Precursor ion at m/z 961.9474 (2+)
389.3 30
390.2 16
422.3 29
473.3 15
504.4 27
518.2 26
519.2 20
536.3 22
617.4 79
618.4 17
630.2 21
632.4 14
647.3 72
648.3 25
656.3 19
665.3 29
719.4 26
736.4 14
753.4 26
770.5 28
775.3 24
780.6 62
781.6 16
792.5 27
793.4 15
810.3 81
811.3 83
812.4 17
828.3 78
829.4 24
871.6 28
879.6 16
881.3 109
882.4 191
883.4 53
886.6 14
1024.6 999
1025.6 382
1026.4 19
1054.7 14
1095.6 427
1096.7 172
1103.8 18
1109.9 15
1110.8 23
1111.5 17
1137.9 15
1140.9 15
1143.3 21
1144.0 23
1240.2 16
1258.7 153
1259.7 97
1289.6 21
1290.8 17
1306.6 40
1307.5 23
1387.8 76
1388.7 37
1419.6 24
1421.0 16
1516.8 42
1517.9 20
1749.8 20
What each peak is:
389.3 b3-H2O
504.4 y4
518.2 b4-H2O
536.3 b4
617.4 y5
618.4 y5 isotope
647.3 b5-H2O
665.3 b5
780.6 y6
781.6 y6 isotope
810.3 b6-H2O
811.3 b6-NH3
812.4 b6-NH3 isotope
828.3 b6
829.4 b6 isotope
881.3 b7-H2O
882.4 b7-NH3
883.4 b7-NH3 isotope
1024.6 y8
1025.6 y8 isotope
1095.6 y9
1096.7 y9 isotope
1258.7 y10
1259.7 y10 isotope
1289.6 b10-NH3
1290.8 b10-NH3 isotope
1306.6 b10
1307.5 b10 isotope
1387.8 y11
1388.7 y11 isotope
1419.6 b11
1516.8 y12
1517.9 y12 isotope
Top hit: ENYEEYAPFYLETVR (99%)
PTMs: none | Calculated monoisotopic mass: 1921.8734 Da | Precursor error: +3.6 ppm | Matched intensity: 85% | Bond coverage: 8 of 14 | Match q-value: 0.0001 | From protein: Penicillin-binding protein 1A (B9G79_17495, A0A1Z3NCN7) | Protein's organism: Bdellovibrio bacteriovorus | Neutral mass: 1921.880 Da

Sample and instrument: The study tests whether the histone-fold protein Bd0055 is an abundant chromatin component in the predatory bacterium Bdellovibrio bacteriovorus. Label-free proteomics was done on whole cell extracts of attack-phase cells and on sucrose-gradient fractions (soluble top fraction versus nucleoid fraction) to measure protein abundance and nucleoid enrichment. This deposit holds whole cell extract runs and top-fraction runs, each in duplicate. Sample details: organism: Bdellovibrio bacteriovorus; material: cells; extract: sucrose gradient top fraction (soluble cytosolic proteins); method: LTQ Orbitrap Velos, CID, 120 min stepped gradient. The sample was digested using trypsin. The method of fragmentation was CID. MS2 resolution: low (0.5 m/z tolerance).